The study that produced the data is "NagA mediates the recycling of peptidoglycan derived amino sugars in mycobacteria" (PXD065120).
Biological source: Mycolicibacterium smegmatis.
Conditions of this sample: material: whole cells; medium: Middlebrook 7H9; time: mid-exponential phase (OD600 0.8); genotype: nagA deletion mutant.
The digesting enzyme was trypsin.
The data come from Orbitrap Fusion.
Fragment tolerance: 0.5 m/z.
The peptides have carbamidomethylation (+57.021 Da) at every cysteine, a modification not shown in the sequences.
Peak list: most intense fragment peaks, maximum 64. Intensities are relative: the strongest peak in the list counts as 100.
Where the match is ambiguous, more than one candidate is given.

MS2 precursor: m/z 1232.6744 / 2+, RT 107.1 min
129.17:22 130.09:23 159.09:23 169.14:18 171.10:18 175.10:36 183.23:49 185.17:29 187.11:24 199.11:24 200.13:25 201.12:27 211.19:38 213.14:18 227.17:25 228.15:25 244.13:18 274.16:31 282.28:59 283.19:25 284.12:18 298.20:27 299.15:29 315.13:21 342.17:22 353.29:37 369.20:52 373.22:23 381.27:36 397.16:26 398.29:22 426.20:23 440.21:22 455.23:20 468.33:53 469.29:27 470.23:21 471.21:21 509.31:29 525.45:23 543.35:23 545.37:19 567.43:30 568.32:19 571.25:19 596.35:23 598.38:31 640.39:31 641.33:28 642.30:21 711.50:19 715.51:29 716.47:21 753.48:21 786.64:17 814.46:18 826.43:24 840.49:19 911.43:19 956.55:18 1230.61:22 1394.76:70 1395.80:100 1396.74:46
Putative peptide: VSPLAVQMIMPNGAAAVVGLELGAR
Assignment confidence: 90%
Chemical formula: C108H186N30O31S2; Calculated monoisotopic mass: 2463.3342 Da; Error: +0.0 ppm; Backbone bonds with an ion: 10 of 24; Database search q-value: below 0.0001; Protein: 3-oxoacyl-(Acyl-carrier-protein) synthase 1 KasA (kasA, I7FPP0); Position in protein: 137-161; Species: Mycolicibacterium smegmatis
Explained peaks: y15 (1394.76), b5 (468.33), a4 (369.20), y1 (175.10), y6-H2O or y14-H2O^2+ (640.39), b6 (567.43), y7 (715.51), b4 (397.16), b8 (826.43), b2 (187.11), a2 (159.09), a5 (440.21), y5 (545.37), a9 (911.43), y8 (814.46), b2-H2O (169.14)